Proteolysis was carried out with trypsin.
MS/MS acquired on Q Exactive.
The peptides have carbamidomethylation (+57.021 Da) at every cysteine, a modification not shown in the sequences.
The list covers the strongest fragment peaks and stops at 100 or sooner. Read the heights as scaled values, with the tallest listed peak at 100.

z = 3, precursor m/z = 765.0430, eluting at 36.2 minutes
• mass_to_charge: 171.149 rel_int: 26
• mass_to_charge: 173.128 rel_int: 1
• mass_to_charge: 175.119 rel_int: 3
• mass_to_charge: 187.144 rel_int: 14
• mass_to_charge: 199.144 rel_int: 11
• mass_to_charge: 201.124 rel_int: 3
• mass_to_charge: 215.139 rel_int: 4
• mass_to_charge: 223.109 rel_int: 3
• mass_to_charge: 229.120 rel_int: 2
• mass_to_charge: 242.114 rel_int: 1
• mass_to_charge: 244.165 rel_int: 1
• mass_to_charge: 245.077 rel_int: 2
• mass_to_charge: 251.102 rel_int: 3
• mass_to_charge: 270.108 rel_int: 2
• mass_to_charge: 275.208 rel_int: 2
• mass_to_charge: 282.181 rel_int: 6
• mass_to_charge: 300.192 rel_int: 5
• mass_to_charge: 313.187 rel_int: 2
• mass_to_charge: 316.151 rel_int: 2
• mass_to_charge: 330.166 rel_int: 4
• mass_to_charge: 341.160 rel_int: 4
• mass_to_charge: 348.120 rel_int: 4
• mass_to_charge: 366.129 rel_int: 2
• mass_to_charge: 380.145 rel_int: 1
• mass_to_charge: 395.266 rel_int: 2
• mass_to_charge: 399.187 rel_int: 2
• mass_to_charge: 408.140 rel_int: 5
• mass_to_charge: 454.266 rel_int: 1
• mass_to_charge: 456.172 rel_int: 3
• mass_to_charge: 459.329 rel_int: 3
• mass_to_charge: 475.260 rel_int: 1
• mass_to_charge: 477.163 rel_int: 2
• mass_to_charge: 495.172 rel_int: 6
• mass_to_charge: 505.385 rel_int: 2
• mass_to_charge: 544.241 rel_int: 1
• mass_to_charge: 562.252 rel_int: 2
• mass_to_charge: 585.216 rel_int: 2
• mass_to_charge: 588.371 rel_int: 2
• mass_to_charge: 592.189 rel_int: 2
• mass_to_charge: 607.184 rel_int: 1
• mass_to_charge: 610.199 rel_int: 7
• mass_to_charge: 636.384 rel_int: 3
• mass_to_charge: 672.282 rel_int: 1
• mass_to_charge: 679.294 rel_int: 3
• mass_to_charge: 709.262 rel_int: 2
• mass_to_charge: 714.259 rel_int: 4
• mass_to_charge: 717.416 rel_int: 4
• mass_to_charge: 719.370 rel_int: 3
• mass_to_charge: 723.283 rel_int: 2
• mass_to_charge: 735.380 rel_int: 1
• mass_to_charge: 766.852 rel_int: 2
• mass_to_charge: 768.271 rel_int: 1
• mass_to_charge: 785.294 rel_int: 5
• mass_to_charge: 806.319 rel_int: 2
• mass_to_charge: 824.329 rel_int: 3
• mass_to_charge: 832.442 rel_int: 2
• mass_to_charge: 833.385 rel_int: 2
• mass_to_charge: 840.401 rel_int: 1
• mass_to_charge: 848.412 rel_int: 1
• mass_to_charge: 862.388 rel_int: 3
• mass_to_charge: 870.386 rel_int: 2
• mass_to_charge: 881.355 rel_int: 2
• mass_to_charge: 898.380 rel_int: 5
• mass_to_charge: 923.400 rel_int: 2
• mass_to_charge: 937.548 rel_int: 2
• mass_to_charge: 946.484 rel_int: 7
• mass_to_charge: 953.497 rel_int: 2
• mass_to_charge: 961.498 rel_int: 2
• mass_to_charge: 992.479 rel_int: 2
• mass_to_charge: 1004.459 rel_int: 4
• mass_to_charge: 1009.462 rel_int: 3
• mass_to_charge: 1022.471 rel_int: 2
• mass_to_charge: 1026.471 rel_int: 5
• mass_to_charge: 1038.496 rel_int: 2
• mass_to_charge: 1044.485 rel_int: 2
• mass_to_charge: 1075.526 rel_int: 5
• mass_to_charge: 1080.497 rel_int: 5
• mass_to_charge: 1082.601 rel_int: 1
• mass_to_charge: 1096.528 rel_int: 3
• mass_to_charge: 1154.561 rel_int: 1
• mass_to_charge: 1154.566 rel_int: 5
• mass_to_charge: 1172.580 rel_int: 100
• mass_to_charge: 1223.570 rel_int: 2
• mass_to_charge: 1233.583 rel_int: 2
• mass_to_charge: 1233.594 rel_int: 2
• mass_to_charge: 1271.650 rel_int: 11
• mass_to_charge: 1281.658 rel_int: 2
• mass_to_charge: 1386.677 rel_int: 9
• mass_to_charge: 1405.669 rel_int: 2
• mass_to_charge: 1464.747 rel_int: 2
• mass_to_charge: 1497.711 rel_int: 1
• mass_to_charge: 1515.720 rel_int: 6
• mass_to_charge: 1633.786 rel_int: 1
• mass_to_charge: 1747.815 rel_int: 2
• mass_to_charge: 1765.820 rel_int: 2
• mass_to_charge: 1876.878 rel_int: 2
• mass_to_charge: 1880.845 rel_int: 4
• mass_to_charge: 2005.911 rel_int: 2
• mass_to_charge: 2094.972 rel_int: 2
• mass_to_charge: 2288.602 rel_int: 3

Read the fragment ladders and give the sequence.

With m/z 765.0430 and charge 3+, the precursor has a neutral mass of 2292.107 Da.

y ladder from the C-terminus, baseline water + proton = 19.018:
y2 275.208: +256.190 = maybe K + K
y4 459.329: +184.121 = a gap, perhaps A + L/I
y5 588.371: +129.042 = E
y6 717.416: +129.045 = E
y7 832.442: +115.026 = D
y8 946.484: +114.042 = N
y9 1075.526: +129.042 = E
y10 1172.580: +97.054 = P
y11 1271.650: +99.070 = V
y12 1386.677: +115.027 = D
y13 1515.720: +129.043 = E
y15 1765.820: +250.100 = a gap, perhaps S + Y
y16 1880.845: +115.025 = D
y18 2094.972: +214.127 = a gap, perhaps L/I + T
From: last y ion; to: whole peptide (MH+); difference: 198.14 = maybe V + V

b ladder (N-terminus first), start = proton (1.007):
b2 199.144: +198.137 = maybe V + V
b3 300.192: +101.048 = T
b? 1022.471: +722.279 = a gap (residues unknown)

The complement of y 1880.845 lies 113.08 from b 300.192: L/I

So far the sequence reads [198.137 Da]TLD[250.100 Da]EDVPENDEE[184.121 Da][256.190 Da], with masses in place of the unread parts. Mass does not tell L from I, so L stands for either.

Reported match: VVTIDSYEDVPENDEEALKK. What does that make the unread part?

198.137 = VV (calculated 198.137)
250.100 = SY (calculated 250.095)
184.121 = AL (calculated 184.121)
256.190 = KK (calculated 256.190)
The peptide's calculated mass is 2292.101 Da.

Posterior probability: 0.99
Matched peaks: 171.149 = a2, 173.128 = VT-CO internal, 187.144 = TI-CO internal, 199.144 = b2, 201.124 = VT internal, 215.139 = TI internal, 223.109 = SY-CO internal, 229.120 = ID internal, 245.077 = ED internal, 251.102 = SY internal, 275.208 = y2, 282.181 = b3-H2O, 300.192 = b3, 316.151 = IDS internal, 330.166 = TID internal, 348.120 = DSY-H2O internal, 366.129 = DSY internal, 380.145 = SYE internal, 395.266 = b4-H2O, 408.140 = YED internal, 456.172 = PEND internal, 459.329 = y4, 495.172 = DSYE internal, 585.216 = PENDE internal, 588.371 = y5, 714.259 = PENDEE internal, 717.416 = y6, 832.442 = y7, 946.484 = y8, 1004.459 = b9-H2O, 1022.471 = b9, 1075.526 = y9, 1154.566 = y10-H2O, 1172.580 = y10, 1271.650 = y11, 1386.677 = y12, 1497.711 = y13-H2O, 1515.720 = y13, 1747.815 = y15-H2O, 1765.820 = y15, 1880.845 = y16, 2094.972 = y18